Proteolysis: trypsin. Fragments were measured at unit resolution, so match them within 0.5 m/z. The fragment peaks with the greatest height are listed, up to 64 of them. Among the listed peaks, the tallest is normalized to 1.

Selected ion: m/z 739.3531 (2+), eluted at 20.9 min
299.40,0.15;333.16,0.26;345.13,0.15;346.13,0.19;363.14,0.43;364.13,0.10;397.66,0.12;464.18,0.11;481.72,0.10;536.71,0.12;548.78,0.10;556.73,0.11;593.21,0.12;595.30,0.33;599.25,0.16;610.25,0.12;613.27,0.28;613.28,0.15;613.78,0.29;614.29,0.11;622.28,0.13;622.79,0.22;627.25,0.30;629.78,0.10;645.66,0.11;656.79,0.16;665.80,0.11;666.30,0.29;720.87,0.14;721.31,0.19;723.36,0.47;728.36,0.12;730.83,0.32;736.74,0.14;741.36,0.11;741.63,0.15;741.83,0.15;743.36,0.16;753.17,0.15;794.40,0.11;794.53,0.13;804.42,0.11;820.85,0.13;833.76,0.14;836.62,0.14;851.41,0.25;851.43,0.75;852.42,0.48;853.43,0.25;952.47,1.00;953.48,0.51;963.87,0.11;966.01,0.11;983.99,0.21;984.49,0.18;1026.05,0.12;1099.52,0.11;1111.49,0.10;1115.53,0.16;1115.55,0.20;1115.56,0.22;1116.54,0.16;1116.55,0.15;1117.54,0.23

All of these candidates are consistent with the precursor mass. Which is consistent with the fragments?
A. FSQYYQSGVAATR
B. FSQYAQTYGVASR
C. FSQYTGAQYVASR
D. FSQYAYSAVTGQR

Answer: C, FSQYTGAQYVASR.

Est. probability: 99%
Interpreted peaks:
- 333.16: y3
- 345.13: b3-H2O
- 346.13: b3-NH3
- 363.14: b3
- 364.13: b3 M+1
- 397.66: y7^2
- 595.30: y5
- 599.25: a5
- 610.25: b5-NH3
- 622.28: y11^2
- 627.25: b5
- 665.80: y12^2
- 666.30: b6-H2O
- 723.36: y6
- 794.53: y7
- 851.43: y8
- 852.42: y8 M+1
- 952.47: y9
- 953.48: y9 M+1
- 1115.56: y10
- 1116.54: y10 M+1